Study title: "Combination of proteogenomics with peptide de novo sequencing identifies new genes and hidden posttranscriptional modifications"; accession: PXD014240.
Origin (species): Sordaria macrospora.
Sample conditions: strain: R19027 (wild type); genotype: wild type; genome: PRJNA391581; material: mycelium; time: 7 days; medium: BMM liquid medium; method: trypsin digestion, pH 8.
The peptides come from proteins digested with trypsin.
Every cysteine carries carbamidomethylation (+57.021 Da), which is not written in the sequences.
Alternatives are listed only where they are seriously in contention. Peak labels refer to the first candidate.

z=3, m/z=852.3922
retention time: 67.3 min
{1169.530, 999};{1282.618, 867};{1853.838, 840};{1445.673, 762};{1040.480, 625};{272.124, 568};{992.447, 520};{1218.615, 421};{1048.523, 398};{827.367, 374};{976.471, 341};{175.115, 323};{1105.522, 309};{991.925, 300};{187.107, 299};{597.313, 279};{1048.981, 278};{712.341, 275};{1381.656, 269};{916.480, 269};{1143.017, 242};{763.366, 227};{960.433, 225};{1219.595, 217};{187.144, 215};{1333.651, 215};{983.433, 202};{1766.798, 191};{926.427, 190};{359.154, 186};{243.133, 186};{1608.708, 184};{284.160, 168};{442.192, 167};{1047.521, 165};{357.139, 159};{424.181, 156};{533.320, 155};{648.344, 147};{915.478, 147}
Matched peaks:
| m/z | ion |
|---|---|
| 597.313 | y4 |
| 712.341 | y5 |
| 827.367 | y6 |
| 926.427 | y7 |
| 1040.480 | y8 |
| 1169.530 | y9 |
| 1282.618 | y10 |
| 1445.673 | y11 |
| 1608.708 | y12 |
| 1766.798 | y14 |
| 1853.838 | y15 |
| 991.925 | y16 2+ |
| 272.124 | b3 |
| 359.154 | b4 |
| 533.320 | y4-CH4SO |
| 648.344 | y5-CH4SO |
| 763.366 | y6-CH4SO |
| 1105.522 | y9-CH4SO |
| 983.433 | y16-NH3 2+ |
| 442.192 | b5-H2O |
| 187.107 | VS internal |
| 243.133 | IE internal |
Putative IDs:
* GDVSTIESGTYYLENVDDM(ox)FKR [99%]
Modifications: oxidation on M19 | Theoretical neutral mass: 2554.1533 Da | Bonds covered: 14 of 21 | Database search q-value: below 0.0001 | Source protein: Hydroxymethylglutaryl-CoA synthase (SMACR_06340, A0A8S8ZYV6) | Measured neutral mass: 2554.155 Da | Stretches of unproven order: G1-V3, T5-I6, G9-T10, M19-R22